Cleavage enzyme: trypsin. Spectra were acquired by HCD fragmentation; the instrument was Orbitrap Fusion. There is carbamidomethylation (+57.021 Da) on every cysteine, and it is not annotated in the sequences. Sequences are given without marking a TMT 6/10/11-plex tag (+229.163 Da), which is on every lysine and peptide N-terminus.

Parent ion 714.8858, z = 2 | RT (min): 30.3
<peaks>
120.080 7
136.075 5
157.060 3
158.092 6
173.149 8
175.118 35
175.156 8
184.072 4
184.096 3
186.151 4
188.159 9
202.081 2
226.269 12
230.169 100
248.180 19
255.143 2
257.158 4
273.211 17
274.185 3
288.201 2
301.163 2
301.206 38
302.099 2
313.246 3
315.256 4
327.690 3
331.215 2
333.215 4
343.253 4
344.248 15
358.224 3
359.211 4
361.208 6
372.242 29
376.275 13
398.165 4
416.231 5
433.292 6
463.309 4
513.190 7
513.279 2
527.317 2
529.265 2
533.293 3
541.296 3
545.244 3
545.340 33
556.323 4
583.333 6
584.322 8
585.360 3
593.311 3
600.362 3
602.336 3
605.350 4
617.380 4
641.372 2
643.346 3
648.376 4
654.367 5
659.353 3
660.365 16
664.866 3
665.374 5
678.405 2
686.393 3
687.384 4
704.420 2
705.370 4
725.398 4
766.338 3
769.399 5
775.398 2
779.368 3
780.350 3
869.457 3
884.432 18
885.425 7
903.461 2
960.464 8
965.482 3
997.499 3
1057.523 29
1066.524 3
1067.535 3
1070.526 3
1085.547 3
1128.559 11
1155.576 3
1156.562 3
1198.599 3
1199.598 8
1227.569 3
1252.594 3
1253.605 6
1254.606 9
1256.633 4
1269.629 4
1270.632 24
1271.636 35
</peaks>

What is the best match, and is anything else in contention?
AAPGGADDLSAVR
Reliability: almost certain, 99%

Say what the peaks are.
ion	m/z
y1 +R	175.118
y2 +V	274.185
y5 +LSA	545.340
y6 +D	660.365
y7 +D	775.398
y9 +GA	903.461
y10 +G	960.464
y11 +P	1057.523
y11++	529.265
y12 +A	1128.559
b1 +A	301.206
b2 +A	372.242
b5 +PGG	583.333
b6 +A	654.367
b7 +D	769.399
b8 +D	884.432
b9 +L	997.499
b11 +SA	1155.576
y1-NH3	158.092
y2-NH3	257.158
y6-NH3	643.346
y9-H2O	885.425
b10-H2O	1066.524
a1	273.211
a2	344.248
internal-ADD	302.099
internal-PGGAD	398.165
internal-PGGADD	513.190
cleaved tag	230.169
b10-H2O 13C	1067.535

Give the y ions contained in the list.
y1, y2, y5, y6, y7, y9, y10, y11 and y12.

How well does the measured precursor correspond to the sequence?
The expected m/z is 714.8858, making the error -0.1 ppm.

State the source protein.
FHF complex subunit HOOK-interacting protein 1B (FHIP1B, Q8N612), residues 58 to 70.